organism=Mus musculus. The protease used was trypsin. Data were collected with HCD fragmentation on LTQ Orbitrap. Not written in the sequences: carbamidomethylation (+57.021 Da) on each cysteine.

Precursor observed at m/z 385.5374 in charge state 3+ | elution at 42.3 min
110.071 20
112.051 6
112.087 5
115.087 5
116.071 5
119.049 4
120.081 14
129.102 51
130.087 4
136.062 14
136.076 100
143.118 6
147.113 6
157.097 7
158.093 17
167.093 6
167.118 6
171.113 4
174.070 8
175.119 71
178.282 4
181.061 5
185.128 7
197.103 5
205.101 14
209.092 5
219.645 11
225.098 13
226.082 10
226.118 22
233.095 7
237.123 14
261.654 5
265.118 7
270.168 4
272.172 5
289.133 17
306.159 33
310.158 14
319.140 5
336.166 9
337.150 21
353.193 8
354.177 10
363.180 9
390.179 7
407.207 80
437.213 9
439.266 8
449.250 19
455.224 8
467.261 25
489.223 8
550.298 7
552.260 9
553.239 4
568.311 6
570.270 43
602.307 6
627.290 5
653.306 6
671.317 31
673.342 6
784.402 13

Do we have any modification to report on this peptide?
No, there is none to report.

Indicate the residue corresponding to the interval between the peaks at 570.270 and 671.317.
The difference is 101.047, which corresponds to threonine (T), residue mass 101.048.

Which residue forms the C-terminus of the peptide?
R = arginine.

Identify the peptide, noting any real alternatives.
QNKLTYTMR, 0.99

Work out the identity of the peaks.
imm Y 136.076
y3 407.207
y1 175.119
y4 570.270
y2 306.159
y5 671.317
b4-NH3 467.261
y2-NH3 289.133
y1-NH3 158.093
int. TM-CO 205.101
int. TY-CO 237.123
y6 784.402
b2-H2O 225.098
b3-NH3 354.177
b2-NH3 226.082
y5++ 336.166
y4-H2O 552.260
b3-H2O 353.193
y3-NH3 390.179
int. TM 233.095
int. TY 265.118
y5-H2O 653.306
b5-NH3 568.311
imm R-NH3 112.087
y4-NH3 553.239

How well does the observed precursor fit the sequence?
The mass error is -0.9 ppm, as the calculated m/z is 385.5377.

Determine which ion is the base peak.
m/z 136.076 is labelled imm Y, which refers to the immonium ion of tyrosine.

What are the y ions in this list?
y1, y2, y3, y4, y5 and y6.